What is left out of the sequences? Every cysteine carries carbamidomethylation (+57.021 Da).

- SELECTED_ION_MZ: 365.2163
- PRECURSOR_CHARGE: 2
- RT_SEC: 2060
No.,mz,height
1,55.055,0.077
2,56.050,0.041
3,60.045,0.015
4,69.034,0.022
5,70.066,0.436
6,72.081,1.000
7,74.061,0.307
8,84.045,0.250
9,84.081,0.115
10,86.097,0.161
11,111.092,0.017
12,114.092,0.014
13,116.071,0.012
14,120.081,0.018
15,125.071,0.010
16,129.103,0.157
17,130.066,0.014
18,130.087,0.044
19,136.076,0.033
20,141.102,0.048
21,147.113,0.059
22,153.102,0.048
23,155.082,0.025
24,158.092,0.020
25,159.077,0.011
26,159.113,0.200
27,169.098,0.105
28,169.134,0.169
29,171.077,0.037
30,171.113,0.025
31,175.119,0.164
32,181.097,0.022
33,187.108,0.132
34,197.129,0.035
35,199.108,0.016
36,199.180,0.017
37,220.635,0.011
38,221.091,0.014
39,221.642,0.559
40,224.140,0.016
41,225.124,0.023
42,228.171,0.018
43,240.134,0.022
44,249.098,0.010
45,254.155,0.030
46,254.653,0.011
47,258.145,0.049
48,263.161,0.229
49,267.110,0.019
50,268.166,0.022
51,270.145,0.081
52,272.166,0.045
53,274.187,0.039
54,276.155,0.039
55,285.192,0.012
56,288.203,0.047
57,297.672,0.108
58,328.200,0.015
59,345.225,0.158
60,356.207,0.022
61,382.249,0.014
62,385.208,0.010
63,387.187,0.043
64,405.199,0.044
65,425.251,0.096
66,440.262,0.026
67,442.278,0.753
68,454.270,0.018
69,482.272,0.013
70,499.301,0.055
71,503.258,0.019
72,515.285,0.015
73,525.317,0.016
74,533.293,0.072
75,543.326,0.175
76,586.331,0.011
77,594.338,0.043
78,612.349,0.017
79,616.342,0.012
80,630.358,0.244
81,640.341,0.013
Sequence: VSTPGLR, 99%
Modifications: none
Elemental formula: C31H56N10O10
Precursor mass error: -0.1 ppm
Protein's organism: Segatella baroniae
Precursor neutral mass: 728.418 Da
Order not shown by the fragments: none
Peak identities: 60.045: imm. S | 70.066: imm. P | 72.081: imm. V | 74.061: imm. T | 86.097: imm. L/I | 155.082: PG internal | 158.092: y1-NH3 | 159.113: a2 | 169.098: b2-H2O | 171.113: GL internal | 175.119: y1 | 181.097: TP-H2O internal | 187.108: b2 | 199.108: TP internal | 221.642: y4(2+) | 263.161: y5-H2O(2+) | 268.166: PGL internal | 270.145: b3-H2O | 272.166: y5(2+) | 288.203: y2 | 328.200: y3-NH3 | 345.225: y3 | 385.208: b4 | 425.251: y4-NH3 | 442.278: y4 | 525.317: y5-H2O | 543.326: y5 | 612.349: y6-H2O | 630.358: y6

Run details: This sample is of Segatella baroniae B14 origin. Sample conditions: strain: B14; material: cells; medium: M2-B. Proteolytic enzyme: trypsin. Note that the data were acquired on Q Exactive HF with HCD fragmentation.